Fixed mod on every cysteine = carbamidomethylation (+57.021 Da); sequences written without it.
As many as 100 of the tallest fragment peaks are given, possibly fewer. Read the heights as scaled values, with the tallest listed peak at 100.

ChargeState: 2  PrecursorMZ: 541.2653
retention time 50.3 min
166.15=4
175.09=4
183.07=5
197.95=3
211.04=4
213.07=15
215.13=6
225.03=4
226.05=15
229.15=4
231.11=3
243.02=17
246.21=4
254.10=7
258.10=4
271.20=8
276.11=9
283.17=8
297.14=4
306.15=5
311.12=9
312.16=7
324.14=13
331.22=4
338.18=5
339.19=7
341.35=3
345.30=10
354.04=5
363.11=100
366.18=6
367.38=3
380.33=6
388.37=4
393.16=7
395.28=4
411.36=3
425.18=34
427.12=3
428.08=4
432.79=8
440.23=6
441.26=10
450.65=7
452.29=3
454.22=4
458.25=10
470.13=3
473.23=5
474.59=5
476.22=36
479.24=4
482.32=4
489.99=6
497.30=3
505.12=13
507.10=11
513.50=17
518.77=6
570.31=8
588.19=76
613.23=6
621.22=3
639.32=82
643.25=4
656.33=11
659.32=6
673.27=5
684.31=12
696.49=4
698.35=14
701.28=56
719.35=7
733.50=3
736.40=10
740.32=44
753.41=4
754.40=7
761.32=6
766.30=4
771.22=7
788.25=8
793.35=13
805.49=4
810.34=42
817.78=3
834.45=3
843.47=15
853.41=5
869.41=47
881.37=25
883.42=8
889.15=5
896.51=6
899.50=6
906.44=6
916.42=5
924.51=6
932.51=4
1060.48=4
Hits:
#1 EAAGNYLSEK, probability 0.99
Chemical formula: C46H72N12O18 | Monoisotopic mass: 1080.5088 Da | Cleavages seen: 7 of 9 | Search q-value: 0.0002 | Precursor neutral mass: 1080.516 Da
Matched peaks: 276.11 is y2, 363.11 is y3, 476.22 is y4, 639.32 is y5, 753.41 is y6, 810.34 is y7, 881.37 is y8, 441.26 is y8(2+), 719.35 is b7, 258.10 is y2-H2O, 458.25 is y4-H2O, 736.40 is y6-NH3, 793.35 is y7-NH3, 183.07 is b2-H2O, 254.10 is b3-H2O, 311.12 is b4-H2O, 425.18 is b5-H2O, 588.19 is b6-H2O, 701.28 is b7-H2O, 788.25 is b8-H2O

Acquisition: The sample material stems from Leishmania donovani. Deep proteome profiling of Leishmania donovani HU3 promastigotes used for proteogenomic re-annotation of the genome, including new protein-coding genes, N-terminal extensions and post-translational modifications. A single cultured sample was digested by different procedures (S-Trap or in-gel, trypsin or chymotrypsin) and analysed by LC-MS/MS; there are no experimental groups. Experimental condition: strain: HU3; material: promastigote cells; time: mid-logarithmic growth phase; medium: RPMI with 10% fetal bovine serum and hemin. The proteins underwent trypsin digestion. MS/MS acquired on LTQ Orbitrap Velos. Low-resolution MS/MS; allow 0.5 m/z on fragment masses.